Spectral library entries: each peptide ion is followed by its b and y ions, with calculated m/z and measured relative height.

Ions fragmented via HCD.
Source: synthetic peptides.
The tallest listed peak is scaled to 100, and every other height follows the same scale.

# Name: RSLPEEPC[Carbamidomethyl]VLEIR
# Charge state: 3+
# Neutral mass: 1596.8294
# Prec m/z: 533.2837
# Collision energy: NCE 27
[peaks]
peak(175.119, 3) = y1
peak(227.642, 5) = b4^2
peak(265.668, 1) = y4^2
peak(288.203, 12) = y2
peak(292.164, 3) = b5^2
peak(356.685, 4) = b6^2
peak(357.224, 20) = b3
peak(395.218, 2) = y6^2
peak(405.211, 1) = b7^2
peak(417.246, 11) = y3
peak(443.744, 100) = y7^2
peak(485.227, 1) = b8^2
peak(530.330, 33) = y4
peak(534.761, 1) = b9^2
peak(583.320, 31) = b5
peak(621.313, 2) = y10^2
peak(629.398, 25) = y5
peak(712.362, 75) = b6
peak(789.429, 15) = y6
peak(886.482, 33) = y7
peak(969.446, 6) = b8
peak(1015.524, 1) = y8
peak(1068.514, 2) = b9

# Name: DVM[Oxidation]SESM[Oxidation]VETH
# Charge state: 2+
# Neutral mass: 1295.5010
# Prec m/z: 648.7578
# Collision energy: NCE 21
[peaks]
peak(156.077, 3) = y1
peak(215.103, 10) = b2
peak(257.124, 6) = y2
peak(362.138, 34) = b3
peak(386.167, 10) = y3
peak(449.170, 6) = b4
peak(485.235, 6) = y4
peak(541.710, 100) = y9^2
peak(578.213, 7) = b5
peak(591.244, 6) = y10^2
peak(632.271, 5) = y5
peak(665.245, 2) = b6
peak(719.303, 28) = y6
peak(812.280, 2) = b7
peak(848.345, 10) = y7
peak(911.349, 3) = b8
peak(935.378, 35) = y8
peak(1040.391, 1) = b9
peak(1082.413, 9) = y9

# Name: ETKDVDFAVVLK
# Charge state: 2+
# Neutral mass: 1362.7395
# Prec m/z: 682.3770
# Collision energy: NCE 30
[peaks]
peak(147.113, 48) = y1
peak(231.098, 6) = b2
peak(260.197, 68) = y2
peak(359.193, 4) = b3
peak(359.265, 47) = y3
peak(453.714, 5) = b8^2
peak(458.334, 14) = y4
peak(474.219, 16) = b4
peak(503.248, 9) = b9^2
peak(529.371, 13) = y5
peak(567.332, 74) = y10^2
peak(573.288, 8) = b5
peak(617.856, 47) = y11^2
peak(676.439, 34) = y6
peak(688.315, 8) = b6
peak(791.466, 60) = y7
peak(835.383, 5) = b7
peak(890.535, 40) = y8
peak(906.420, 16) = b8
peak(1005.562, 100) = y9
peak(1104.557, 12) = b10
peak(1133.656, 20) = y10
peak(1217.641, 4) = b11

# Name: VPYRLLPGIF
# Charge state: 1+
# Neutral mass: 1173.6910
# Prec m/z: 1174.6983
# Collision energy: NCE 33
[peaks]
peak(197.128, 12) = b2
peak(360.192, 11) = b3
peak(433.245, 55) = y4
peak(516.293, 77) = b4
peak(546.329, 14) = y5
peak(629.377, 40) = b5
peak(742.461, 100) = b6
peak(815.514, 17) = y7
peak(896.535, 24) = b8
peak(1009.619, 88) = b9

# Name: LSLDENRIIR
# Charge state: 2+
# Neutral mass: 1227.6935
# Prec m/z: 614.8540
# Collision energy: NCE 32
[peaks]
peak(175.119, 78) = y1
peak(201.123, 22) = b2
peak(288.203, 7) = y2
peak(336.219, 40) = y5^2
peak(400.741, 100) = y6^2
peak(401.287, 6) = y3
peak(414.714, 2) = b7^2
peak(429.234, 4) = b4
peak(458.254, 13) = y7^2
peak(471.256, 2) = b8^2
peak(514.796, 11) = y8^2
peak(557.388, 1) = y4
peak(558.312, 21) = y9^2
peak(671.431, 3) = y5
peak(828.421, 10) = b7
peak(915.501, 5) = y7
peak(941.505, 10) = b8
peak(1054.589, 27) = b9
peak(1115.617, 1) = y9

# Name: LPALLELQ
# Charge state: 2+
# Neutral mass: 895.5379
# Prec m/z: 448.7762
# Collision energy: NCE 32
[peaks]
peak(147.076, 100) = y1
peak(211.144, 4) = b2
peak(260.160, 16) = y2
peak(282.181, 48) = b3
peak(395.265, 35) = b4
peak(508.349, 14) = b5
peak(637.392, 42) = b6
peak(750.476, 4) = b7

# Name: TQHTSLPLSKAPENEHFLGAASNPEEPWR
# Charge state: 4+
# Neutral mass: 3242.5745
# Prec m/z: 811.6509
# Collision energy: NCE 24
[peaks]
peak(175.119, 5) = y1
peak(230.114, 28) = b2
peak(367.172, 24) = b3
peak(383.198, 5) = b7^2
peak(407.198, 60) = y6^2
peak(439.740, 2) = b8^2
peak(458.251, 24) = y3
peak(464.220, 7) = y7^2
peak(468.220, 8) = b4
peak(507.736, 3) = y8^2
peak(547.304, 4) = b10^2
peak(555.252, 4) = b5
peak(582.822, 35) = b11^2
peak(587.294, 20) = y4
peak(590.964, 19) = b16^3
peak(639.987, 25) = b17^3
peak(668.336, 26) = b6
peak(677.681, 21) = b18^3
peak(696.688, 15) = b19^3
peak(716.336, 6) = y5
peak(720.367, 19) = b20^3
peak(737.360, 23) = y13^2
peak(744.047, 19) = b21^3
peak(765.389, 3) = b7
peak(773.057, 13) = b22^3
peak(789.377, 4) = y21^3
peak(805.889, 3) = y14^2
peak(811.072, 30) = b23^3
peak(813.389, 100) = y6
peak(817.413, 7) = b15^2
peak(859.422, 9) = y23^3
peak(878.473, 8) = b8
peak(885.942, 8) = b16^2
peak(886.437, 13) = b25^3
peak(926.128, 6) = y25^3
peak(927.432, 23) = y7
peak(929.451, 7) = b26^3
peak(959.476, 6) = b17^2
peak(959.810, 10) = y26^3
peak(965.505, 10) = b9
peak(1005.497, 19) = y27^3
peak(1014.464, 28) = y8
peak(1016.018, 5) = b18^2
peak(1040.480, 45) = y18^2
peak(1075.998, 16) = y19^2
peak(1080.048, 4) = b20^2
peak(1085.501, 17) = y9
peak(1093.600, 2) = b10
peak(1115.566, 5) = b21^2
peak(1140.046, 3) = y20^2
peak(1156.538, 3) = y10
peak(1159.082, 6) = b22^2
peak(1183.562, 5) = y21^2
peak(1213.560, 32) = y11
peak(1216.104, 14) = b23^2
peak(1326.644, 13) = y12
peak(1473.712, 5) = y13

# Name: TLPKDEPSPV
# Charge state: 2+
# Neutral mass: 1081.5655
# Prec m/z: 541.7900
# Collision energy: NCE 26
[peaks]
peak(215.139, 78) = y2
peak(302.171, 1) = y3
peak(399.224, 3) = y4
peak(434.724, 41) = y8^2
peak(684.356, 3) = b6
peak(771.388, 1) = y7
peak(868.441, 100) = y8

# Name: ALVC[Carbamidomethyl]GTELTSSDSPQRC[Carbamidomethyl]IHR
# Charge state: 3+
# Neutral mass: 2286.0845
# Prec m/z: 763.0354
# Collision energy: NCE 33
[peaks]
peak(175.119, 40) = y1
peak(185.128, 56) = b2
peak(284.197, 12) = b3
peak(527.272, 47) = y8^2
peak(602.297, 2) = b6
peak(628.302, 2) = y10^2
peak(671.818, 13) = y11^2
peak(722.341, 27) = y12^2
peak(731.339, 2) = b7
peak(778.884, 30) = y13^2
peak(843.405, 28) = y14^2
peak(844.423, 14) = b8
peak(893.929, 20) = y15^2
peak(922.439, 90) = y16^2
peak(1002.455, 100) = y17^2
peak(1051.989, 38) = y18^2

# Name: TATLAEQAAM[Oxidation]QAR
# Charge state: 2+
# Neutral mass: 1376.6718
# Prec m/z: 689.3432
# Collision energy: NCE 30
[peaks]
peak(173.092, 54) = b2
peak(246.156, 32) = y2
peak(274.140, 73) = b3
peak(332.166, 2) = y6^2
peak(387.224, 15) = b4
peak(496.235, 7) = y9^2
peak(552.777, 7) = y10^2
peak(592.287, 38) = y5
peak(603.301, 10) = y11^2
peak(663.324, 86) = y6
peak(715.362, 9) = b7
peak(786.399, 3) = b8
peak(991.463, 100) = y9
peak(1104.547, 28) = y10
peak(1132.530, 1) = b11
peak(1205.594, 18) = y11

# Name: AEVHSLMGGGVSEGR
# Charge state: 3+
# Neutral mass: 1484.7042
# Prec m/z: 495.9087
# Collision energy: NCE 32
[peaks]
peak(175.119, 3) = y1
peak(201.087, 3) = b2
peak(224.611, 3) = y4^2
peak(232.140, 19) = y2
peak(274.145, 3) = y5^2
peak(361.183, 11) = y3
peak(437.214, 6) = b4
peak(448.215, 100) = y4
peak(524.246, 11) = b5
peak(525.256, 2) = y11^2
peak(547.283, 9) = y5
peak(604.305, 11) = y6
peak(637.330, 13) = b6
peak(661.326, 9) = y7
peak(718.348, 31) = y8
peak(768.371, 7) = b7
peak(825.392, 3) = b8
peak(849.388, 3) = y9
peak(882.414, 3) = b9
peak(939.435, 22) = b10
peak(1049.504, 1) = y11

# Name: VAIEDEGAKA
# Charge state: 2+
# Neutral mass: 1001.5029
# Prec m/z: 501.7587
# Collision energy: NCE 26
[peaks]
peak(171.113, 49) = b2
peak(218.150, 5) = y2
peak(284.197, 7) = b3
peak(289.187, 1) = y3
peak(346.208, 5) = y4
peak(413.239, 3) = b4
peak(416.706, 35) = y8^2
peak(452.225, 3) = y9^2
peak(457.235, 2) = b9^2
peak(475.251, 8) = y5
peak(590.278, 27) = y6
peak(719.321, 65) = y7
peak(785.368, 2) = b8
peak(832.405, 100) = y8
peak(903.442, 50) = y9

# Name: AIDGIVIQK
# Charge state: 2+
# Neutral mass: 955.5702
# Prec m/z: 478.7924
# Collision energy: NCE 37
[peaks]
peak(147.113, 30) = y1
peak(185.128, 75) = b2
peak(275.171, 81) = y2
peak(300.155, 10) = b3
peak(357.177, 16) = b4
peak(388.255, 100) = y3
peak(487.324, 64) = y4
peak(600.408, 10) = y5
peak(657.429, 41) = y6
peak(772.456, 93) = y7
peak(885.540, 1) = y8

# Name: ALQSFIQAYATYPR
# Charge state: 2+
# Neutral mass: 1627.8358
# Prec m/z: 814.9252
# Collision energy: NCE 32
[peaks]
peak(175.119, 8) = y1
peak(185.128, 19) = b2
peak(272.172, 41) = y2
peak(313.187, 16) = b3
peak(400.219, 10) = b4
peak(435.235, 14) = y3
peak(536.283, 15) = y4
peak(547.287, 9) = b5
peak(607.320, 26) = y5
peak(770.383, 38) = y6
peak(841.420, 50) = y7
peak(859.467, 4) = b8
peak(969.479, 100) = y8
peak(1082.563, 86) = y9
peak(1229.631, 32) = y10
peak(1316.663, 61) = y11
peak(1444.722, 7) = y12